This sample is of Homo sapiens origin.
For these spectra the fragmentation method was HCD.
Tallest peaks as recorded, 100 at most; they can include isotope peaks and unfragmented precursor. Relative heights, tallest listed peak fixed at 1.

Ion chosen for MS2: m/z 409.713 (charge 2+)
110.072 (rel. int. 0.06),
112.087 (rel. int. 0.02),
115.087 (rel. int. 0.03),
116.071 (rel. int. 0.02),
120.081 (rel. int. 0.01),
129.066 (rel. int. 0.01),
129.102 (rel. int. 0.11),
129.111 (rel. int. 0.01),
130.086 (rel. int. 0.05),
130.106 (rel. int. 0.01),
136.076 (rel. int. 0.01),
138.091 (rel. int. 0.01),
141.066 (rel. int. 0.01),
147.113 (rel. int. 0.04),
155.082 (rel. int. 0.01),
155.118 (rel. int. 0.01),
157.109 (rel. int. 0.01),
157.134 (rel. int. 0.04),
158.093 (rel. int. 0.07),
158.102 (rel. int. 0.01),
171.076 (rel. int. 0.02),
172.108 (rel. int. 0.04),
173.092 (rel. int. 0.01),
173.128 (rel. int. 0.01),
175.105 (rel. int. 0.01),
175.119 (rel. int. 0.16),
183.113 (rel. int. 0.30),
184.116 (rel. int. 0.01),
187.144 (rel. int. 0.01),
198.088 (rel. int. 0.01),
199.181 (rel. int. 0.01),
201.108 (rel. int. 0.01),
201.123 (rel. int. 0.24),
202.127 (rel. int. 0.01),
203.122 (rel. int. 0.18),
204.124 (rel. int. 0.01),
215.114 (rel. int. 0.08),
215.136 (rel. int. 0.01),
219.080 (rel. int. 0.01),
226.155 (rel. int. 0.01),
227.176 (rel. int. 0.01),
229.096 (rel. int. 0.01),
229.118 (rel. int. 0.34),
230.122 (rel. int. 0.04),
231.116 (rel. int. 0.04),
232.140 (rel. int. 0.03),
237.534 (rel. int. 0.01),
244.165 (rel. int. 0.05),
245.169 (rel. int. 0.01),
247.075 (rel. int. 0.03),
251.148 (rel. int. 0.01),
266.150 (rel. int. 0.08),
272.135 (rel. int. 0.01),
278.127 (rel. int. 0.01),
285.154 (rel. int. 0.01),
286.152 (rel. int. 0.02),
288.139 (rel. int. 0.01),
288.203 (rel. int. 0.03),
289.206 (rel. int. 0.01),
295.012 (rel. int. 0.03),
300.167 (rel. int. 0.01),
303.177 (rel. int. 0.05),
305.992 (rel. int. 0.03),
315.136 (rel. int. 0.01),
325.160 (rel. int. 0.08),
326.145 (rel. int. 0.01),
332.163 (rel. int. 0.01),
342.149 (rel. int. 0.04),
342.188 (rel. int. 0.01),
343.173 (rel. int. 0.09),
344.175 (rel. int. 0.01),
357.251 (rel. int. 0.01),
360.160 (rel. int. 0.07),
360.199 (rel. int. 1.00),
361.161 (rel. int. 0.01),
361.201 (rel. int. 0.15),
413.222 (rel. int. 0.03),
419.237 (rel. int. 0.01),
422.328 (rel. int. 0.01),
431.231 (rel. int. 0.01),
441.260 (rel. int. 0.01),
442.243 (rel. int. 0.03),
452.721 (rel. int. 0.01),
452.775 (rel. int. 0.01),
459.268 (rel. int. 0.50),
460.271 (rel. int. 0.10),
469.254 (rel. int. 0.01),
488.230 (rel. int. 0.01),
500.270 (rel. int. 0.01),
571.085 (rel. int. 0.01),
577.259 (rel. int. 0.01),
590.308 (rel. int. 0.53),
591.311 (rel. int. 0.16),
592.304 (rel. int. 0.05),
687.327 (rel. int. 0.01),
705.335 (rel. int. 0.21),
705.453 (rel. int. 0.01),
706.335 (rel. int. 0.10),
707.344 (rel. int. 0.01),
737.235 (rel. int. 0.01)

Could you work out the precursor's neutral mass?
The expression (m/z − 1.00728) × 2 evaluates to 817.411 Da.

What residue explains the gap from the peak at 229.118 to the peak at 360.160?
Delta = 131.042; match: methionine (M) (residue mass 131.040).

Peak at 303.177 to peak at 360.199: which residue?
Delta = 57.022; match: glycine (G) (residue mass 57.021).

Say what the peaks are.
175.119 = y1+ +R, 232.140 = y2+ +G, 303.177 = y3+ +A, 360.199 = y4+ +G, 459.268 = y5+ +V, 590.308 = y6+ +M, 705.335 = y7+ +D, 229.118 = b2+ +LD, 360.160 = b3+ +M, 157.109 = y1-H2O+, 158.093 = y1-NH3+, 215.114 = y2-NH3+, 286.152 = y3-NH3+, 342.188 = y4-H2O+, 343.173 = y4-NH3+, 442.243 = y5-NH3+, 687.327 = y7-H2O+, 342.149 = b3-H2O+, 201.123 = a2+, 332.163 = a3+, 129.066 = internal GA, 203.122 = internal MV-CO, 219.080 = internal DM-CO, 231.116 = internal MV, 247.075 = internal DM, 285.154 = internal VGAG, 288.139 = internal MVG, 112.087 = R-NH3 immonium, 202.127 = a2+ 13C, 204.124 = internal MV-CO 13C, 230.122 = b2+ 13C, 344.175 = y4-NH3+ 13C, 361.161 = b3+ 13C, 361.201 = y4+ 13C, 460.271 = y5+ 13C, 591.311 = y6+ 13C, 706.335 = y7+ 13C, 707.344 = y7+ 13C2

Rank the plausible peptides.
LDMVGAGR [confident, 99%]

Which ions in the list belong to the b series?
b2 and b3.